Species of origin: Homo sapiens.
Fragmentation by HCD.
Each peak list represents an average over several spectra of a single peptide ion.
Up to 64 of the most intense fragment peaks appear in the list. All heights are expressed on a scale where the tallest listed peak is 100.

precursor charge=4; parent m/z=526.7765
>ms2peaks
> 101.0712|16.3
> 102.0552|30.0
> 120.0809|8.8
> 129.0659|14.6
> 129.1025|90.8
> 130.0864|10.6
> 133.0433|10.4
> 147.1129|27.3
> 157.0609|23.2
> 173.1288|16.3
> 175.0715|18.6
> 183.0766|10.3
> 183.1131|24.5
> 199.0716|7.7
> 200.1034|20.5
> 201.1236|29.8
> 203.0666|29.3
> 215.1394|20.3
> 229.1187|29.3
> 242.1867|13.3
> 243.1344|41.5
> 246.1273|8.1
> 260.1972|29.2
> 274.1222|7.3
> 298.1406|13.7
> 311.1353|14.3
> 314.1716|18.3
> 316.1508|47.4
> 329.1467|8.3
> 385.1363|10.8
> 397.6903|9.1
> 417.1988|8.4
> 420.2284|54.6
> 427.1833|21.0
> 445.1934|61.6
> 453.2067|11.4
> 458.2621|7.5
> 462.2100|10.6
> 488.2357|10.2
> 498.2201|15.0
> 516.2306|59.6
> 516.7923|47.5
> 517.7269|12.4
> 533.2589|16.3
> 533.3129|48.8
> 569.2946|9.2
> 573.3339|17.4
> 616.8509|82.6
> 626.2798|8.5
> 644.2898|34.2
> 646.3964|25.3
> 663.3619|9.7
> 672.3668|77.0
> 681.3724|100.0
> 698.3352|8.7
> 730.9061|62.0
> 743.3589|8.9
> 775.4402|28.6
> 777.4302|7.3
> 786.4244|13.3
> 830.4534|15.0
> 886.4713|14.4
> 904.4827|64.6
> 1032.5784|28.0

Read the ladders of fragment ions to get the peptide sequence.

The precursor at m/z 526.7765, charge 4+, has a neutral mass of 2103.077 Da.

y fragments, read from the C-terminus, starting with one water and one proton (19.018):
y1 147.1129: +128.0951 = K
y2 260.1972: +113.0843 = L/I
y(n) 420.2284: +160.0312 = tentatively C + G, order unknown
y(n) 533.3129: +113.0845 = L/I
y(n) 646.3964: +113.0835 = L/I
y(n) 775.4402: +129.0438 = E
y(n) 904.4827: +129.0425 = E
y(n) 1032.5784: +128.0957 = K
From the final y ion to the whole peptide (MH+): 1071.51 = a stretch of undetermined residues

b-ion series, N-terminus onward, starting at 1.007 (a proton):
b2 203.0666: +202.0593 = tentatively A + M, or C + V, or D + S, order unknown
b3 316.1508: +113.0842 = L/I
b4 445.1934: +129.0426 = E
b5 516.2306: +71.0372 = A
b6 644.2898: +128.0592 = Q
b7 743.3589: +99.0691 = V

b 743.3589 plus y 1032.5784 differs from the neutral mass plus two protons by 329.15 = a stretch of undetermined residues

From these steps alone: [gap 202.0593]LEAQV[gap 329.15]KEELL[gap 160.0312]LK. L stands for leucine or isoleucine, which have the same mass.

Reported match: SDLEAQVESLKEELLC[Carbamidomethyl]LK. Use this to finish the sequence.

202.0593 Da is SD, whose residues add up to 202.059.
329.15 Da is ESL, whose residues add up to 329.159.
160.0312 Da is C[Carbamidomethyl], whose residues add up to 160.031.
Whole peptide: calculated 2103.077 Da, measured 2103.077.

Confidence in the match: 0.99
Explained peaks: y11^2 (681.3724), y1-18 (129.1025), y10^2 (616.8509), y11-18^2 (672.3668), y7 (904.4827), y12^2 (730.9061), b4 (445.1934), b5 (516.2306), y3 (420.2284), y4 (533.3129), y8^2 (516.7923), b3 (316.1508), internal-LE (243.1344), b6 (644.2898), E immonium (102.0552), internal-SL (201.1236), b2 (203.0666), internal-DL (229.1187), y2 (260.1972), y6 (775.4402), y8 (1032.5784), y1 (147.1129), y5 (646.3964), internal-SL-18 (183.1131), b4-18 (427.1833), internal-AQ (200.1034), internal-LE-28 (215.1394), a2 (175.0715), internal-LEA (314.1716), y9^2 (573.3339), Q immonium (101.0712), internal-SL-28 (173.1288), b5-18 (498.2201), y14^2 (830.4534), y7-18 (886.4713), internal-EAQ-18 (311.1353), b3-18 (298.1406), y2-18 (242.1867), y1-17 (130.0864), C(cam) immonium (133.0433), a5 (488.2357), b7 (743.3589), b6-18 (626.2798), a4 (417.1988), internal-EAQ (329.1467), internal-LC[Carbamidomethyl]-28 (246.1273), internal-ESLK (458.2621), internal-LC[Carbamidomethyl] (274.1222)